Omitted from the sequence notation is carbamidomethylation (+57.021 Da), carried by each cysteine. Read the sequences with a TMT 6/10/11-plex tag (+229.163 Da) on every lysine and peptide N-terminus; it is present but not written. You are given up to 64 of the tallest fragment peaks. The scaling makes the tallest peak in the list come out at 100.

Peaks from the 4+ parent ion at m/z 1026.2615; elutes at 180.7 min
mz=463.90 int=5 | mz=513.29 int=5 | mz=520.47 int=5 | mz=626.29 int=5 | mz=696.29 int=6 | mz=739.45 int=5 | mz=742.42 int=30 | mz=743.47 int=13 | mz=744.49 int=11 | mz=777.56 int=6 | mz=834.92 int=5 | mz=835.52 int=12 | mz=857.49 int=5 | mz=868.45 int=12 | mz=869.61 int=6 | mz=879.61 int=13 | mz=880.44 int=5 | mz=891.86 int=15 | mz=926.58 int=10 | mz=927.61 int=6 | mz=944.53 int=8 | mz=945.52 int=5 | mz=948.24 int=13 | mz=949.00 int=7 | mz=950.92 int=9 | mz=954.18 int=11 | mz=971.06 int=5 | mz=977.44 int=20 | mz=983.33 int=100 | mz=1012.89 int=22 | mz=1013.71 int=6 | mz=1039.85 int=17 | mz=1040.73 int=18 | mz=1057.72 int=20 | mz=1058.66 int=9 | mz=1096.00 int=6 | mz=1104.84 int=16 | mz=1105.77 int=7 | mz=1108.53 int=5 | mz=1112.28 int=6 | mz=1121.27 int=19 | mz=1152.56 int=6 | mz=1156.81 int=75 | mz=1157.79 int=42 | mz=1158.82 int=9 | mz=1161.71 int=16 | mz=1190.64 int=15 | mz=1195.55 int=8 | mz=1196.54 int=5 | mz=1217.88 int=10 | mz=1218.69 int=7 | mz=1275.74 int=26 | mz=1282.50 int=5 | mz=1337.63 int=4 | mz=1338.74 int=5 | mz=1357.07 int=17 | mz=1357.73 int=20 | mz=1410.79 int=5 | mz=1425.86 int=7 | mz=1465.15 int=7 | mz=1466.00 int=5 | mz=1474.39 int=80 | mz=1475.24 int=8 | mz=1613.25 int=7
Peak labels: 742.42 -> y(7); 879.61 -> y(8) +H; 1108.53 -> y(11) +GGD; 1195.55 -> y(12) +S; 1410.79 -> y(14) +NT; 1104.84 -> y(21)++; 1217.88 -> y(23)++ +IL; 1357.07 -> y(25)++ +YD; 950.92 -> y(26)+++ +H; 857.49 -> b(6); 944.53 -> b(7) +S; 1057.72 -> b(8) +L; 1156.81 -> b(9) +V; 777.56 -> b(12)++ +PHY; 891.86 -> b(14)++ +DI; 948.24 -> b(15)++ +L; 1012.89 -> b(16)++ +E; 1282.50 -> b(21)++; 1121.27 -> b(29)+++; 926.58 -> b(7)-H2O; 743.47 -> y(7) iso1; 880.44 -> y(8) iso1; 945.52 -> b(7) iso1; 1058.66 -> b(8) iso1; 1157.79 -> b(9) iso1; 1196.54 -> y(12) iso1
Plausible peptides:
* LQGSELSLVPHYDILEPEELAENTSGGDHPSTQGPR | near certain, 99%
Precursor mass error: +1.0 ppm; Share of listed intensity explained: 43%; Backbone bonds with an ion: 17 of 35; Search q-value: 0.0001; From protein: Protein mono-ADP-ribosyltransferase PARP10 (PARP10, Q53GL7); Protein's organism: Homo sapiens; Precursor neutral mass: 4101.017 Da

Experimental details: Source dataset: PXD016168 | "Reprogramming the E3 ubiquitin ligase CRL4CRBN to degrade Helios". Biological source: Homo sapiens. Sample details: run type: fraction series; strain: Jurkat; material: cells; health: T-cell acute lymphoblastic leukemia cell line; time: 4 hours; tmt channels: vehicle (DMSO) x3, ALV1 1 µM, ALV2 1 µM; fraction: 21. The peptides result from digestion with trypsin. Acquisition: CID on Orbitrap Fusion Lumos. Low-resolution MS/MS; allow 0.5 m/z on fragment masses.